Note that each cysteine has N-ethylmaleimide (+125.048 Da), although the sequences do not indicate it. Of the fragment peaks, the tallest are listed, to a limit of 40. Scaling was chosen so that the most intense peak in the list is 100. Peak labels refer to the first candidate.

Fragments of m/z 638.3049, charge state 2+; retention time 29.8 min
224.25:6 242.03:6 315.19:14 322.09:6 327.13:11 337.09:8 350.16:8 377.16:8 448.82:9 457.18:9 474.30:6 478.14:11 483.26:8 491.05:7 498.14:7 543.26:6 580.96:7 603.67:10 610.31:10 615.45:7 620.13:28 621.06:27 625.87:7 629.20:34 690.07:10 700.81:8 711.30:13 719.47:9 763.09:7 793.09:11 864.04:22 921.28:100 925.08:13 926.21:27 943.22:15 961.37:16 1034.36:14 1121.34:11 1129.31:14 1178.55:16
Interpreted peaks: 315.19 = y3 +PAK, 478.14 = y4 +Y, 793.09 = y6 +CS, 864.04 = y7 +A, 921.28 = y8 +G, 1034.36 = y9 +I, 1121.34 = y10 +S, 1178.55 = y11 +G, 242.03 = b3 +PGS, 483.26 = b6 +IGA, 711.30 = b7 +C, 961.37 = b9 +SY, 1129.31 = b11 +PA, 337.09 = b4-H2O, 943.22 = b9-H2O, 327.13 = a4, 629.20 = p-H2O++
Likeliest peptide: PGSIGACSYPAK - 99%
PTMs: only the fixed ones; Mass error: -1.0 ppm; Explained intensity: 57%; Cleavages seen: 10 of 11; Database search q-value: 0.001; Observed mass: 1274.595 Da

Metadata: The digest was prepared with trypsin. The mass spectrometer used was Orbitrap Fusion Lumos, with CID as the fragmentation method. Fragment tolerance: 0.5 m/z.